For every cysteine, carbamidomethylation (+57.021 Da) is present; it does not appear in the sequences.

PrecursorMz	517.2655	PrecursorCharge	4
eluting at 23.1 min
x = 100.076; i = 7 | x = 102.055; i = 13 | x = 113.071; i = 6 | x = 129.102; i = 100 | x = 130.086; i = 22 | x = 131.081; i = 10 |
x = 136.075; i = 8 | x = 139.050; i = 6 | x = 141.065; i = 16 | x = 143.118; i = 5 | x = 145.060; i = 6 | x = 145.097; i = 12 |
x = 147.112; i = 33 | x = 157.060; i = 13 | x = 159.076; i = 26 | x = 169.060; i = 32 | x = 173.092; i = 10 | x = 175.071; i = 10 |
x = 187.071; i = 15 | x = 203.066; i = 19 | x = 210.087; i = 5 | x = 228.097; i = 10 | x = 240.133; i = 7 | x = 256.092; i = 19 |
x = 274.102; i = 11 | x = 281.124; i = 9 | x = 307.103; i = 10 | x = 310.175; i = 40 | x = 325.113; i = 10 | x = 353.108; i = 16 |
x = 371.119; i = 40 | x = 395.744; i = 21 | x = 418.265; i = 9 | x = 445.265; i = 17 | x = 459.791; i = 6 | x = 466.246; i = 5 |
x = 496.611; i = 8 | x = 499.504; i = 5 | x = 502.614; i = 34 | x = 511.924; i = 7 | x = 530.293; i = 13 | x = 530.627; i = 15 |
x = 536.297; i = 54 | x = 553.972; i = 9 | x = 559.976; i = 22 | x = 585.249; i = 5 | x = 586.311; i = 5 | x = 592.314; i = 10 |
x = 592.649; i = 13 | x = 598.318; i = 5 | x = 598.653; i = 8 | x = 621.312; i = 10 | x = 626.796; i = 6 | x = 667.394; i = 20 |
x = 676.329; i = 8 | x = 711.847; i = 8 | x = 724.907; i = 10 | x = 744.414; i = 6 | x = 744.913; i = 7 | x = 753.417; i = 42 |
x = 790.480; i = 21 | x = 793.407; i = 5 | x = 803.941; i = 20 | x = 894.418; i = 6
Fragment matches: y1 +K at 147.112 | y4 +TGL at 418.265 | y7 +PFK at 790.480 | y7(2+) at 395.744 | y8(2+) +K at 459.791 | y12(2+) at 667.394 | y12(3+) at 445.265 | y13(2+) +D at 724.907 | y14(2+) +G at 753.417 | y14(3+) at 502.614 | y15(2+) +T at 803.941 | y15(3+) at 536.297 | y16(3+) +A at 559.976 | y17(3+) +D at 598.318 | b2 +EG at 187.071 | b3 +S at 274.102 | y1-18 at 129.102 | y1-17 at 130.086 | y14-18(2+) at 744.414 | b2-18 at 169.060 | b3-18 at 256.092 | b4-18 at 371.119 | a1 at 102.055 | a2 at 159.076 | internal GS at 145.060 | internal AT-28 at 145.097 | internal AT at 173.092 | internal SD-28 at 175.071 | internal SD at 203.066 | y17(3+) M+1 at 598.653 | y14-18(2+) M+1 at 744.913
Sequence: EGSDATGDGTKEKPFKTGLK (0.99)
Modifications: none
Chemical formula: C88H144N24O33
Precursor mass error: +0.1 ppm
Explained intensity: 68%
Source protein: Asparagine--tRNA ligase, cytoplasmic (NARS1, O43776)
Position in protein: 12-31
Taxon: Homo sapiens
Neutral mass: 2065.033 Da
Stretches of unproven order: E1-G2, G9-E12, P14-K16, T17-L19

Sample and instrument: The sample analysed here came from Homo sapiens. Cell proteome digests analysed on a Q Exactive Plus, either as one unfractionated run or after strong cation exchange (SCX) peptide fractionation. Digestion was done with trypsin. The data were collected using HCD fragmentation.